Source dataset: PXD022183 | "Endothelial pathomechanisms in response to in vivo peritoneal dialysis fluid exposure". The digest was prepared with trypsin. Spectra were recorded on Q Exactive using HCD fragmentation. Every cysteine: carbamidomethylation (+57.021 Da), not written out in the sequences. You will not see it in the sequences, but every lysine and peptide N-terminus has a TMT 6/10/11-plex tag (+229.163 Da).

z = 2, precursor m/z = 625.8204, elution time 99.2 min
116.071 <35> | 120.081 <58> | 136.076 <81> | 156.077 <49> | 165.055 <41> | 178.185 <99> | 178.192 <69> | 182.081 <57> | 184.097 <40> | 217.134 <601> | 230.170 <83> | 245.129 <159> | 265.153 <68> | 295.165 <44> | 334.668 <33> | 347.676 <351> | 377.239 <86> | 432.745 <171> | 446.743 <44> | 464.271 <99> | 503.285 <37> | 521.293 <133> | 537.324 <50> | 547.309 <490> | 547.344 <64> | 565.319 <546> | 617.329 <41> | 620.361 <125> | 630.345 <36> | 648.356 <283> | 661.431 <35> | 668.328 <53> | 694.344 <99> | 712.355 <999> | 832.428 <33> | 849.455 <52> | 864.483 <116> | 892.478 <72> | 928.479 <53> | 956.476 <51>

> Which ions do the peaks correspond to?
712.355,b4+
217.134,PF-CO internal
565.319,b3+
547.309,b3-H2O+
648.356,b4-CH4SO+
245.129,PF internal
694.344,b4-H2O+
464.271,b2+
377.239,b1+
230.170,intact tag
136.076,imm. Y
892.478,b6-CH4SO+
120.081,imm. F
182.081,y1+
928.479,a6+
956.476,b6+
537.324,a3+
295.165,y2+

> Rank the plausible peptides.
* FSTM[+15.9949]PFLY (confidence 0.90)
* FSTM[+15.9949]PFIY (confidence 0.10)

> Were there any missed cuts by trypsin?
The peptide contains none.

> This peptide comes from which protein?
Collagen alpha-2(IV) chain (COL4A2, P08572), residues 1541 to 1548; the same sequence is also encoded elsewhere (other genes: 1).